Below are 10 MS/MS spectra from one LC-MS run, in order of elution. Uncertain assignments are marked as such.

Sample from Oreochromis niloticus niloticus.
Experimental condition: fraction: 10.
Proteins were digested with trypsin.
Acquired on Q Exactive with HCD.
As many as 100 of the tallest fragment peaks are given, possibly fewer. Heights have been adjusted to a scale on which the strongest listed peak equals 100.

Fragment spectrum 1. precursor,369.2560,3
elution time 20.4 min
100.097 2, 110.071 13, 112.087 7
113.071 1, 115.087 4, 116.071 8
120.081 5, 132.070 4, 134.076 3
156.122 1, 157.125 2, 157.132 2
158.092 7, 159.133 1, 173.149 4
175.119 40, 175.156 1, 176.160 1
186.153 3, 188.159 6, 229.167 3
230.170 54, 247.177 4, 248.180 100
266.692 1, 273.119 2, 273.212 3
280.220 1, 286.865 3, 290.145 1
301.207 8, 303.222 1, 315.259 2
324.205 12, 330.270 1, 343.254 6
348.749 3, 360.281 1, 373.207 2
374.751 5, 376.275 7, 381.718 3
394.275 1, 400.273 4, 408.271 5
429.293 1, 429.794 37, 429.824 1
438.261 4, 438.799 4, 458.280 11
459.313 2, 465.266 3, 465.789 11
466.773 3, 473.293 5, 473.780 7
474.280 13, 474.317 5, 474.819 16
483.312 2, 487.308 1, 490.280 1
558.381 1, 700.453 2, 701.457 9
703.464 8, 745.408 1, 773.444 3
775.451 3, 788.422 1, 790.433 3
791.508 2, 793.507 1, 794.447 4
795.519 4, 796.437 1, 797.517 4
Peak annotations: no ion series assigned
Possible peptides: none found

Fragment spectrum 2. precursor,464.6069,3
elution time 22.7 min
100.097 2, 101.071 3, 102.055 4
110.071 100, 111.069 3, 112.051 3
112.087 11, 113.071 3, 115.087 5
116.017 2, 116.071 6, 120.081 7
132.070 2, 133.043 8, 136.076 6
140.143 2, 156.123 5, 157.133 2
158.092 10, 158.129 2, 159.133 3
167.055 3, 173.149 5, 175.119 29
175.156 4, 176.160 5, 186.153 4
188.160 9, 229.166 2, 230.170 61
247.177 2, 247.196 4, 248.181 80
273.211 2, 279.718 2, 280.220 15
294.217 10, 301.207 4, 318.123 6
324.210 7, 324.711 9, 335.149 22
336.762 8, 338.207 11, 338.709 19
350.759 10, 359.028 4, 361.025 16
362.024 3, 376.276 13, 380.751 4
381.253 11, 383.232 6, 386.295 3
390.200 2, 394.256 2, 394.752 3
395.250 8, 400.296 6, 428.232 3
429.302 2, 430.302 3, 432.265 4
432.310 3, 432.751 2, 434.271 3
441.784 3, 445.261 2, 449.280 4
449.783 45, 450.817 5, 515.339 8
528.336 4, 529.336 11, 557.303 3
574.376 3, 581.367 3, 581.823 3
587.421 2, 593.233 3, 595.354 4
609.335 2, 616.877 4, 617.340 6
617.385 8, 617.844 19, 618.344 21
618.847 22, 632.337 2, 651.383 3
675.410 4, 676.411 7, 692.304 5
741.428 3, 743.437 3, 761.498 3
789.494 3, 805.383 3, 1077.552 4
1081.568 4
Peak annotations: imm E (102.055), imm R-NH3 (112.087), imm C(cam) (133.043), y1-NH3+ (158.092), y1+ (175.119), cleaved tag (230.170), b1++ (294.217), y2-NH3+ (318.123), y2+ (335.149), b2++ (350.759), b3++ (400.296), b5++ (529.336), b1+ (587.421), y4+ (593.233), y5+ (692.304), y6+ (805.383)
Possible peptides:
* [TMT6plex]-K[TMT6plex]IVEEC[Carbamidomethyl]R | 50%

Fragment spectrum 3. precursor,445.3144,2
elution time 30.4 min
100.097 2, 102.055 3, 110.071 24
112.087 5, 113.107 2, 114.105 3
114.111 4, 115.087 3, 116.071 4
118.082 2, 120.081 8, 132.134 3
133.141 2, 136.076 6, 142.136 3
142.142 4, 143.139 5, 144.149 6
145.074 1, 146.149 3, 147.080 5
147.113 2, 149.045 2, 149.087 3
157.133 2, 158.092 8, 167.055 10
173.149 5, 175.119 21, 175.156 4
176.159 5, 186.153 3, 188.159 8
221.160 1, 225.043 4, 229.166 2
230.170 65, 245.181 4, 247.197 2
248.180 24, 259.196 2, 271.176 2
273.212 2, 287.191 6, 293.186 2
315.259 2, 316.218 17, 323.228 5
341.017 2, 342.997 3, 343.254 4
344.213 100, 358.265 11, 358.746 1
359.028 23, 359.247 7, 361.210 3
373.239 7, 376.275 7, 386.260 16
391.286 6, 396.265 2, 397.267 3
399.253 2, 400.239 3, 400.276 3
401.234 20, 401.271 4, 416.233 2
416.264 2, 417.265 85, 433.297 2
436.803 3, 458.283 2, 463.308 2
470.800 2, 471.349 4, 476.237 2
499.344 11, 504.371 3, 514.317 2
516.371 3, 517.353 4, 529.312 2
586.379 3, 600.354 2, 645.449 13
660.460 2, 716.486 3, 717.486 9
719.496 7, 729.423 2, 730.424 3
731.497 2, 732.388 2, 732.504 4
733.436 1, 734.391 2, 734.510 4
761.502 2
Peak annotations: no ion series assigned
Possible peptides: unknown

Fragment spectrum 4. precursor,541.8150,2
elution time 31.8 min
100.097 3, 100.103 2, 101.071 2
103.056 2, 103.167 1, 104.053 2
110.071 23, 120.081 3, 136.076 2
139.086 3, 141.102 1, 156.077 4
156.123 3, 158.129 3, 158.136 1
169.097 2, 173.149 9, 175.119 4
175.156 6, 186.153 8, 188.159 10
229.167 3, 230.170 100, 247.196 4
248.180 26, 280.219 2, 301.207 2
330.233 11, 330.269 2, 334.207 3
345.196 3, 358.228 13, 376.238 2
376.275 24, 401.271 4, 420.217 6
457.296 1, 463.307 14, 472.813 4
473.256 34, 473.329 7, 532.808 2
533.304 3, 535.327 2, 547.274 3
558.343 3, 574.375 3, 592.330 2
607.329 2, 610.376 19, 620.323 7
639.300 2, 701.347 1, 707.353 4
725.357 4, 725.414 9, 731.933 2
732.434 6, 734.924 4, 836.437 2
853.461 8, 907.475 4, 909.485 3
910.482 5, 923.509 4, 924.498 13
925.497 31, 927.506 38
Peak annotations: no ion series assigned
Possible peptides: not identified

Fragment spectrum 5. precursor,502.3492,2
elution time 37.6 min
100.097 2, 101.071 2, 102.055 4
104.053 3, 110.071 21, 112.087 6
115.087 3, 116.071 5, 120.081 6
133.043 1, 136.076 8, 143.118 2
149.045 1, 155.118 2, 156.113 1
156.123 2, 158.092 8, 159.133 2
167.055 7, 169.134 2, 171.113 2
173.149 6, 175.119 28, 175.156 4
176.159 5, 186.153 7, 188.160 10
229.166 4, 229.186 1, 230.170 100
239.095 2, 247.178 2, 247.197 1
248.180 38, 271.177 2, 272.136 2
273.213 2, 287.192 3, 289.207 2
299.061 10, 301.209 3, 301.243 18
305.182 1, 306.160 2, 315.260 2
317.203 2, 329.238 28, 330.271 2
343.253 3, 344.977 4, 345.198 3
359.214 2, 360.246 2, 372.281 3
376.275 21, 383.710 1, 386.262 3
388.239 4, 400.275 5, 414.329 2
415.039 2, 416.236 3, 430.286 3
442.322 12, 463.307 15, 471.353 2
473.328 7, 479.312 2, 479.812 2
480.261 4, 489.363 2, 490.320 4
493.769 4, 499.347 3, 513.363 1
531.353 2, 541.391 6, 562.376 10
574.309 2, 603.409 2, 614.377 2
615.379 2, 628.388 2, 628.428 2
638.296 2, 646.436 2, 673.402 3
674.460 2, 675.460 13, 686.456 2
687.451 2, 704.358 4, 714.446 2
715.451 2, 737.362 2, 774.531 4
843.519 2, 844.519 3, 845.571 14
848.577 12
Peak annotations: no ion series assigned
Possible peptides: none found

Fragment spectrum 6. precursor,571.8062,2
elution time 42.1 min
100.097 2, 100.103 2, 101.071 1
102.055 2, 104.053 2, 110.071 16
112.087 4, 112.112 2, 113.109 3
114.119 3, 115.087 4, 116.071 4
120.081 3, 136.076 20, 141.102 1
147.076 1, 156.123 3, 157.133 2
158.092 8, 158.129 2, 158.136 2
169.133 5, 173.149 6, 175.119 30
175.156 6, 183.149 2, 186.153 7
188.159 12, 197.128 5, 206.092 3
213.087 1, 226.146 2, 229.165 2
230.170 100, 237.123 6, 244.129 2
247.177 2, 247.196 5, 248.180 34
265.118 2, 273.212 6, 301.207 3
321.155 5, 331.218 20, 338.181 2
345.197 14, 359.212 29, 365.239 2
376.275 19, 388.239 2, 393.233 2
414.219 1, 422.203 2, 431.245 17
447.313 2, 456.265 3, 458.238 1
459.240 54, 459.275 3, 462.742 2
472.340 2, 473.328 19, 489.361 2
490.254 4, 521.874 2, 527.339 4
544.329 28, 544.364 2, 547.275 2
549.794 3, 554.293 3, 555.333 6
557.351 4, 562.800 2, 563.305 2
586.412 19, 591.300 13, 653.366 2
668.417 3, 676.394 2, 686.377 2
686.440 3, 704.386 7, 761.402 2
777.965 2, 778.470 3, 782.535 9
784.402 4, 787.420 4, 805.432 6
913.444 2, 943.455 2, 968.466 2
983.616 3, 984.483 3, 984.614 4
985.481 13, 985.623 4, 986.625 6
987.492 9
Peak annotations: imm E (102.055), imm M (104.053), imm R-NH3 (112.087), imm Y (136.076), y1-NH3+ (158.092), y1+ (175.119), cleaved tag (230.170), y2-NH3+ (321.155), a1+ (331.218), y2+ (338.181), b1+ (359.212), y3-NH3+ (422.203), b2+ (490.254), precursor-H2O++ (562.800), precursor-H2O++ M+1 (563.305), b3+ (591.300), y5+ (653.366), a4+ (676.394), b4-H2O+ (686.377), b4+ (704.386), y6+ (784.402), b5-H2O+ (787.420), b5+ (805.432)
Possible peptides:
* [TMT6plex]-EMTITYR | 80%

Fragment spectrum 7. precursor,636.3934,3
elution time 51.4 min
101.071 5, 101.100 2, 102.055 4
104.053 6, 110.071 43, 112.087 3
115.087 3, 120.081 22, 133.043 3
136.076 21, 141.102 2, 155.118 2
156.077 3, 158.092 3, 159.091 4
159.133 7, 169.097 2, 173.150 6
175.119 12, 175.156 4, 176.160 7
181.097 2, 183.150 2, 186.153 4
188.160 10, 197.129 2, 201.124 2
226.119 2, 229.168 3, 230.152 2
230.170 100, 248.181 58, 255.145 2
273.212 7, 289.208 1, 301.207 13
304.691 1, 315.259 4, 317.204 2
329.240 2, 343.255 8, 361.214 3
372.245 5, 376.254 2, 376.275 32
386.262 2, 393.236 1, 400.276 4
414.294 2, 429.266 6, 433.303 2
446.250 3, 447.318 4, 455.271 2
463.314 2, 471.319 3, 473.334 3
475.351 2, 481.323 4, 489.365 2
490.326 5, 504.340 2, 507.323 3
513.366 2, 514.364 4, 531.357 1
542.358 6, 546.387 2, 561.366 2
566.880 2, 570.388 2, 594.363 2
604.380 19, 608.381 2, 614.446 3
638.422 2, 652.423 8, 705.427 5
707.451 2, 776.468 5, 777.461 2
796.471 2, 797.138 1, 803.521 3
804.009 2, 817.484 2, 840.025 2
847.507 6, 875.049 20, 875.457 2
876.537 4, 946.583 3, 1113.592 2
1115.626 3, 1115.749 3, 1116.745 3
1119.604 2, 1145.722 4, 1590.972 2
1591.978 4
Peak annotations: imm M (104.053), imm Y (136.076), a1+ (273.212), b1+ (301.207), b2+ (372.245), y1+ (376.275), b3+ (429.266), y4++ (481.323), y2+ (507.323), a4+ (514.364), b4+ (542.358), y3+ (604.380), b9++ (652.423), b5+ (705.427), b6+ (776.468), y11++ (804.009), b7+ (847.507), b8+ (946.583)
Possible peptides:
* [TMT6plex]-AAGIYAAVK[TMT6plex]PMK[TMT6plex] | 98%

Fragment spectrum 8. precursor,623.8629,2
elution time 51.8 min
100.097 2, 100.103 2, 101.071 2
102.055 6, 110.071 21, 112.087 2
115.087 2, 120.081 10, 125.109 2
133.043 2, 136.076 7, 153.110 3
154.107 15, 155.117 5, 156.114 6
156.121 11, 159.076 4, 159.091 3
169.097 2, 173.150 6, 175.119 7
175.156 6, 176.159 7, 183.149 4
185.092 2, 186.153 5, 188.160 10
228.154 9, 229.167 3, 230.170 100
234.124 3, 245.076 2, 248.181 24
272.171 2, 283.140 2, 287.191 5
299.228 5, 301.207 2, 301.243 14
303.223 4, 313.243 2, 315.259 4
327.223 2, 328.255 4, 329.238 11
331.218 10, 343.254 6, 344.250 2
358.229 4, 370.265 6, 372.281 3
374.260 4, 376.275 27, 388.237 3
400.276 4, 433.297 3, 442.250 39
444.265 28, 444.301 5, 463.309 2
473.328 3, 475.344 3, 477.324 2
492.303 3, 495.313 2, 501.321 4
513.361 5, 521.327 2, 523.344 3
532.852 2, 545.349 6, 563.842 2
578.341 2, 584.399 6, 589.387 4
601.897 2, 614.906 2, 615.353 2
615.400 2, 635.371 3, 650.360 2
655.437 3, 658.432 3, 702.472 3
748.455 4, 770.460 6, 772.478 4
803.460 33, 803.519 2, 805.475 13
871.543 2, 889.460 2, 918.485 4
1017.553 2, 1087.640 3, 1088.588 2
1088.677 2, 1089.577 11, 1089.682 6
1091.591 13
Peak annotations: no ion series assigned
Possible peptides: not identified

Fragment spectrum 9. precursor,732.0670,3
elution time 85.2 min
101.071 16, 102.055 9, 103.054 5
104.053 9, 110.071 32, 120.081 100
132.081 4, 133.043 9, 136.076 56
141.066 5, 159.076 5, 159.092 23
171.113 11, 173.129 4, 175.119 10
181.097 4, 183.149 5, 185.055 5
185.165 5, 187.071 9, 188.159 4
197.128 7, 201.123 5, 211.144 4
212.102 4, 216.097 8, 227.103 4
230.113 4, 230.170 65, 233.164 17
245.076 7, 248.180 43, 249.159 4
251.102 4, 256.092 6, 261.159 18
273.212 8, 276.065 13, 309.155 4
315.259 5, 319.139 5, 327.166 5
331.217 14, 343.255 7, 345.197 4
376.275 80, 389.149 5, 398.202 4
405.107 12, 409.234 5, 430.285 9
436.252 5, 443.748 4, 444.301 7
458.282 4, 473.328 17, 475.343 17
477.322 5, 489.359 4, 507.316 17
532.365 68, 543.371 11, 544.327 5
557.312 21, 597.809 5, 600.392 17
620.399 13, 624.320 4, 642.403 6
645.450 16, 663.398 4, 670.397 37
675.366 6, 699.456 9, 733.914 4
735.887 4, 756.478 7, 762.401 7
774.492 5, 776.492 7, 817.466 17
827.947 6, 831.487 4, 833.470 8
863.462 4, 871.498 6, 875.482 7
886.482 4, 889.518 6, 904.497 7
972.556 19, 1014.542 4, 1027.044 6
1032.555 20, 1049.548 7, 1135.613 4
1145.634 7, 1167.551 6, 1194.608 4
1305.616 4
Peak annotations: imm E (102.055), imm M (104.053), cleaved tag (230.170), y1+ (376.275), b2+ (430.285), y2+ (507.316), b3+ (544.327), y3+ (620.399), b4+ (675.366), b5+ (762.401), y5+ (776.492), b6+ (875.482), b10+ (1305.616)
Possible peptides:
* [TMT6plex]-SLNMSLGEEDLGVLMK[TMT6plex] | 90%

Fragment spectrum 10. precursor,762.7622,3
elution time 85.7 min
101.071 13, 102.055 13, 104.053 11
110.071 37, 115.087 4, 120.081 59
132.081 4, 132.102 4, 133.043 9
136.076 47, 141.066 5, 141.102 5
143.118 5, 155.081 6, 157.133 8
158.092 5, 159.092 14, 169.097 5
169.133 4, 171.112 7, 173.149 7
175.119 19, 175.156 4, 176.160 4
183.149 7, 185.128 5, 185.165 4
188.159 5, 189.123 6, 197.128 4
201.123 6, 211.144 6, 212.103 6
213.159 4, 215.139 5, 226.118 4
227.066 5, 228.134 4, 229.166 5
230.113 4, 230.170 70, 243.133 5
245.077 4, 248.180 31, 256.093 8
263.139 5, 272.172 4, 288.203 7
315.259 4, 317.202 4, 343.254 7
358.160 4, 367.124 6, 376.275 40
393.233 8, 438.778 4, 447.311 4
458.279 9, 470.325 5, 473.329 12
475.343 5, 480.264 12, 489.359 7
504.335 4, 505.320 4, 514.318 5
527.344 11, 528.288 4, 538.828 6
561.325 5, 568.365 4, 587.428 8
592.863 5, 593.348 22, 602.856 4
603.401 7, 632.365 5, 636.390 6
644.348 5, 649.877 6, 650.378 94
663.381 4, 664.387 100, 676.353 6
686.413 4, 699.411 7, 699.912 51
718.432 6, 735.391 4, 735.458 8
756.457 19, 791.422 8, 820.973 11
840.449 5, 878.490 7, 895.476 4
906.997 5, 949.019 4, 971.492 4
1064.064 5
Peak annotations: no ion series assigned
Possible peptides: no reliable match